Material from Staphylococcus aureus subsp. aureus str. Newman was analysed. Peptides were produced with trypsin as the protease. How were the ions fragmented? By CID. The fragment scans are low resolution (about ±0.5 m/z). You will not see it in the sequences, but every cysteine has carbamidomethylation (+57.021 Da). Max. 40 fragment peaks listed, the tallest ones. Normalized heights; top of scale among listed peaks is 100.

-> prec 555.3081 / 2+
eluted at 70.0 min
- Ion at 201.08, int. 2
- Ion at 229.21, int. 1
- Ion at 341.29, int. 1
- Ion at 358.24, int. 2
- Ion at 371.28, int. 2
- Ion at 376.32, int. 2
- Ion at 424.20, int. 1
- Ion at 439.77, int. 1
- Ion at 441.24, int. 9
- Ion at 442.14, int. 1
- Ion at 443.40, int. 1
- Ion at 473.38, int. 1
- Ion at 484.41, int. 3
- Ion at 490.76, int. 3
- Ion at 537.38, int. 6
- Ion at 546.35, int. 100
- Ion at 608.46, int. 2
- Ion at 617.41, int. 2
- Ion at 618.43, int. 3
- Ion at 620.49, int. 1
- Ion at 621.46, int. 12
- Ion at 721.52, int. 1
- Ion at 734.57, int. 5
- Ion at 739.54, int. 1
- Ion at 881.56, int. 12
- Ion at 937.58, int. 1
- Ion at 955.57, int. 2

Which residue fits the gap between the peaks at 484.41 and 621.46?
With a residue mass of 137.06, histidine (H) matches the gap of 137.05.

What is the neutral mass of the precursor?
The m/z less the proton mass (1.00728), all multiplied by 2, is 1108.602 Da.

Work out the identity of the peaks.
a2 = 201.08, b2 = 229.21, b3-H2O = 358.24, y3 = 371.28, b3 = 376.32, y7++ = 441.24, y4 = 484.41, y8++ = 490.76, p-H2O++ = 546.35, b5-H2O = 608.46, y5 = 621.46, b6-H2O = 721.52, y6 = 734.57, b6 = 739.54, y7 = 881.56, b8-H2O = 937.58, b8 = 955.57

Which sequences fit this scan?
EVFIHLTDK[Label:13C(6)15N(2)]
How sure: secure

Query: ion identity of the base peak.
m/z 546.35 is due to p-H2O++, that is, the whole peptide after loss of water.

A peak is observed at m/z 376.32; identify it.
The ion observed at m/z 376.32 is b3. It represents the first 3 residues (EVF), charge 1+.

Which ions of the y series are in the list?
y3, y4, y5, y6, y7 and y8.